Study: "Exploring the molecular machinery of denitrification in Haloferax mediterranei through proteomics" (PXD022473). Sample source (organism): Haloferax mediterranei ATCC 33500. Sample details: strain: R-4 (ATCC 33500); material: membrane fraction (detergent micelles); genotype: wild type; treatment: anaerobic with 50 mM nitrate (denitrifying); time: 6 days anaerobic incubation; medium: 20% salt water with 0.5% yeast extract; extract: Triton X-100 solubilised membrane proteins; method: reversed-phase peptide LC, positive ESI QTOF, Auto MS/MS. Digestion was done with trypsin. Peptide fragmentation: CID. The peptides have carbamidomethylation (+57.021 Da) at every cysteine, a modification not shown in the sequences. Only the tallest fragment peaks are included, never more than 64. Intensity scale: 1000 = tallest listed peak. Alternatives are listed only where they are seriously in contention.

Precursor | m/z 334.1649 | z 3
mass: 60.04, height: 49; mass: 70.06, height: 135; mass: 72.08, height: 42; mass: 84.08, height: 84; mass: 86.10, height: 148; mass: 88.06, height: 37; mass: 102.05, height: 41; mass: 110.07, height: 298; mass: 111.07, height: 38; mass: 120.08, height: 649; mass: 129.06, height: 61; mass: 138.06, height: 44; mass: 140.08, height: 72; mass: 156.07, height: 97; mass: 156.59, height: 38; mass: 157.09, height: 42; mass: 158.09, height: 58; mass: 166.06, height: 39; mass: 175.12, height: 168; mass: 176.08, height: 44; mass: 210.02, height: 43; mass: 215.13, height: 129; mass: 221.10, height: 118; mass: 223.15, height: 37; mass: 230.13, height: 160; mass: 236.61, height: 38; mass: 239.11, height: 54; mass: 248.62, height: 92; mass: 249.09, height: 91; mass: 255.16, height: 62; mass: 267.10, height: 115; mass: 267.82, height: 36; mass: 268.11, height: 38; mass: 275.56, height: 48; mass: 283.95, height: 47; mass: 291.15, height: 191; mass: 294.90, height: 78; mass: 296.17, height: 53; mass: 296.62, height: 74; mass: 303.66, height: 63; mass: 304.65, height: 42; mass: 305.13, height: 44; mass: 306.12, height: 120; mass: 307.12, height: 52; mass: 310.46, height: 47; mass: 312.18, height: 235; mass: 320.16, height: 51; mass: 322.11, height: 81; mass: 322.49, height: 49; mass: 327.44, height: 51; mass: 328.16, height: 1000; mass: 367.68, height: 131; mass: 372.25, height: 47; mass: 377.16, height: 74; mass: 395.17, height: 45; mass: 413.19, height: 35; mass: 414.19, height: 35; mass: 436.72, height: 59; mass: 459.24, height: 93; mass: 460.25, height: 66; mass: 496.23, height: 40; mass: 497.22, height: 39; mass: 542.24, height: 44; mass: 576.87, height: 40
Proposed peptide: EHGAFFHR
P(correct): 98%
Molecular formula: C46H61N15O11; Calculated mass: 999.4675 Da; Share of listed intensity explained: 56%; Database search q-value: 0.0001; Protein: Sulfatase (yidJ, I3R1T9); Position in protein: 294-301; Observed mass: 999.473 Da
Explained peaks: 175.12: y1, 312.18: y2, 156.59: y2(2+), 459.24: y3, 230.13: y3(2+), 303.66: y4(2+), 367.68: y6(2+), 291.15: y7(3+), 395.17: b4, 542.24: b5, 158.09: y1-NH3, 306.12: b3-H2O, 377.16: b4-H2O, 239.11: a2, 328.16: precursor-H2O(3+), 129.06: internal GA, 110.07: immonium H, 120.08: immonium F, 111.07: immonium H+i